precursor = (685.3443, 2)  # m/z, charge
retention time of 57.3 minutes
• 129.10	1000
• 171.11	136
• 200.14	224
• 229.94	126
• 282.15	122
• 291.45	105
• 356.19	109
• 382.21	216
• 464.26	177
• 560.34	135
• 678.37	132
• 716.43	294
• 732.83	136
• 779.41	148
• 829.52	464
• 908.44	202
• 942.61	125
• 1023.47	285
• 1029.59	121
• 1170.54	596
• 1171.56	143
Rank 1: AKFDETVDAAFR
Confidence in the match: 99%
Competing matches: nothing close
PTMs: none
Molecular formula: C61H92N16O20
Source protein: Large ribosomal subunit protein uL1 (rplA, A0A8S0X3I8)
Stretches of unproven order: A1-K2, V7-D8, A9-R12
Ions assigned:
y4	464.26
y6	678.37
y7	779.41
y8	908.44
y9	1023.47
y10	1170.54
b2	200.14
Probably co-isolated: LGANAILGVSLAAAK [z=2] - b4 356.19, y6 560.34, y8 716.43, y9 829.52

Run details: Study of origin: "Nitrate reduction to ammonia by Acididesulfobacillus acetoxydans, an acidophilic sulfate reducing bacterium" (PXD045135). Organism(s): Acididesulfobacillus acetoxydans. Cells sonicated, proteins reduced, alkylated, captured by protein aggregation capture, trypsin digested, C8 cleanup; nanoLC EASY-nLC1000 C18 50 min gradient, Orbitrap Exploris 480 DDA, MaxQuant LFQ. Experimental condition: strain: DSM 29876; material: cells; medium: anoxic basal medium with glycerol and yeast extract; time: mid-exponential phase; treatment: sulfate as electron acceptor (20 mM sulfate). Cleavage enzyme: trypsin. Instrument: Orbitrap Exploris 480; fragmentation: HCD.